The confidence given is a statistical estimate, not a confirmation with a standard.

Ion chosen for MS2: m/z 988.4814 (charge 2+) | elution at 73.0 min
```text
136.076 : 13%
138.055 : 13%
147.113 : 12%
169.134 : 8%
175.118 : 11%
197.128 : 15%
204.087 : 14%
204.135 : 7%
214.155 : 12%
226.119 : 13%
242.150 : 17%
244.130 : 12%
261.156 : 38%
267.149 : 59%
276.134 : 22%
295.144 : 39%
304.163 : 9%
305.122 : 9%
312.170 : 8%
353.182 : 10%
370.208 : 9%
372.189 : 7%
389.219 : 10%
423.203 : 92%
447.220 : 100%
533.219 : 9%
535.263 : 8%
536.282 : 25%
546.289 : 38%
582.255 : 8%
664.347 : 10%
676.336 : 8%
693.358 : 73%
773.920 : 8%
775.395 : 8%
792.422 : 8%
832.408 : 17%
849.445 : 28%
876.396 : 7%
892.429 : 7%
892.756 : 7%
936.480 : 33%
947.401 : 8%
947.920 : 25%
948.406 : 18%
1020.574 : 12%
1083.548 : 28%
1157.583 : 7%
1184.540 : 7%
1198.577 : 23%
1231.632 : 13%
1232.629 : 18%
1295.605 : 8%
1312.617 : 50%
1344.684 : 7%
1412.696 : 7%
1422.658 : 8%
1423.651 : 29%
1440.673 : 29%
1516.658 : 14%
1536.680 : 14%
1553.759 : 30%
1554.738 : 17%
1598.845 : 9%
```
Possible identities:
- FFQLQNDFSGVFVGENK [very high, 99%]
Chemical formula: C92H130N22O27
Monoisotopic mass: 1974.9476 Da
Explained intensity: 71%
Cleavages seen: 14 of 16
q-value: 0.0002
Protein match: Terpene synthase (PSYICH_LOCUS5, A0A9P0CH82)
Observed mass: 1974.948 Da
Annotated peaks:
```text
136.076 : 13% <n/a>
138.055 : 13% <n/a>
147.113 : 12% <y1>
169.134 : 8% <n/a>
175.118 : 11% <n/a>
197.128 : 15% <n/a>
204.087 : 14% <n/a>
204.135 : 7% <n/a>
214.155 : 12% <int(QL-CO)>
226.119 : 13% <n/a>
242.150 : 17% <int(QL)>
244.130 : 12% <y2-NH3>
261.156 : 38% <y2>
267.149 : 59% <a2>
276.134 : 22% <int(FQ)>
295.144 : 39% <b2>
304.163 : 9% <int(GVF)>
305.122 : 9% <n/a>
312.170 : 8% <n/a>
353.182 : 10% <n/a>
370.208 : 9% <int(QLQ)>
372.189 : 7% <y3-H2O>
389.219 : 10% <int(FQL)>
423.203 : 92% <b3>
447.220 : 100% <y4>
533.219 : 9% <n/a>
535.263 : 8% <n/a>
536.282 : 25% <b4>
546.289 : 38% <y5>
582.255 : 8% <n/a>
664.347 : 10% <b5>
676.336 : 8% <y6-NH3>
693.358 : 73% <y6>
773.920 : 8% <n/a>
775.395 : 8% <y7-NH3>
792.422 : 8% <y7>
832.408 : 17% <n/a>
849.445 : 28% <y8>
876.396 : 7% <b7-NH3>
892.429 : 7% <n/a>
892.756 : 7% <n/a>
936.480 : 33% <y9>
947.401 : 8% <n/a>
947.920 : 25% <n/a>
948.406 : 18% <n/a>
1020.574 : 12% <n/a>
1083.548 : 28% <y10>
1157.583 : 7% <n/a>
1184.540 : 7% <b10>
1198.577 : 23% <y11>
1231.632 : 13% <n/a>
1232.629 : 18% <n/a>
1295.605 : 8% <n/a>
1312.617 : 50% <y12>
1344.684 : 7% <n/a>
1412.696 : 7% <n/a>
1422.658 : 8% <y13-H2O>
1423.651 : 29% <y13-NH3>
1440.673 : 29% <y13>
1516.658 : 14% <n/a>
1536.680 : 14% <n/a>
1553.759 : 30% <y14>
1554.738 : 17% <n/a>
1598.845 : 9% <n/a>
```

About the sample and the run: Taxon: Psylliodes chrysocephalus. Sample conditions: material: whole body, adult females (pool of 4). Enzyme used for proteolysis: trypsin. Acquisition: HCD on Q Exactive.